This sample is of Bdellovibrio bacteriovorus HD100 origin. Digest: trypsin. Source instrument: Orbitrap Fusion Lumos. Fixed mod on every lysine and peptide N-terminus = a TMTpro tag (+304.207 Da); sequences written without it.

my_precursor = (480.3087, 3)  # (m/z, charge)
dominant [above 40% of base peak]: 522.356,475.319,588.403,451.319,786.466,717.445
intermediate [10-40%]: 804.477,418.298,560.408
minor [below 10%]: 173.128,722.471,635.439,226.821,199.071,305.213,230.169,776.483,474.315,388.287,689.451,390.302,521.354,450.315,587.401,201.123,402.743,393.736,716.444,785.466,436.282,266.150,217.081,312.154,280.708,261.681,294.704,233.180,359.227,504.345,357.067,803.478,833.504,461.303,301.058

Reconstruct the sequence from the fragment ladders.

The precursor sits at m/z 480.3087 with charge 3+, so the neutral mass is 1437.904 Da.

The y series goes from the C-terminus, and its starting value is water plus a proton (19.018):
y1 451.319: +432.301 = K(+304.21)
y2 522.356: +71.037 = A
y3 635.439: +113.083 = L/I
y4 722.471: +87.032 = S
Step from the last y ion to MH+: 716.44 = a gap, not read here

b fragments, read from the N-terminus, starting with one proton (1.007):
b1 418.298: +417.291 = L/I with the terminal +304.21
b2 475.319: +57.021 = G
b3 588.403: +113.084 = L/I
b4 717.445: +129.042 = E
b5 804.477: +87.032 = S
Between the last b ion and the whole peptide (MH+ - H2O): 616.42 = a gap, not read here

LGIESLAK matches; calculated mass 1437.905 Da. Note that the steps do not separate L from I.

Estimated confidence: near certain
Peaks accounted for: 522.356 y2, 475.319 b2, 588.403 b3, 451.319 y1, 786.466 b5-H2O, 717.445 b4, 804.477 b5, 418.298 b1, 560.408 a3, 173.128 SL-CO internal, 722.471 y4, 635.439 y3, 199.071 ES-H2O internal, 305.213 intact tag, 776.483 a5, 689.451 a4, 390.302 a1, 201.123 SL internal, 217.081 ES internal, 261.681 y2^2, 504.345 y2-H2O, 833.504 y5-H2O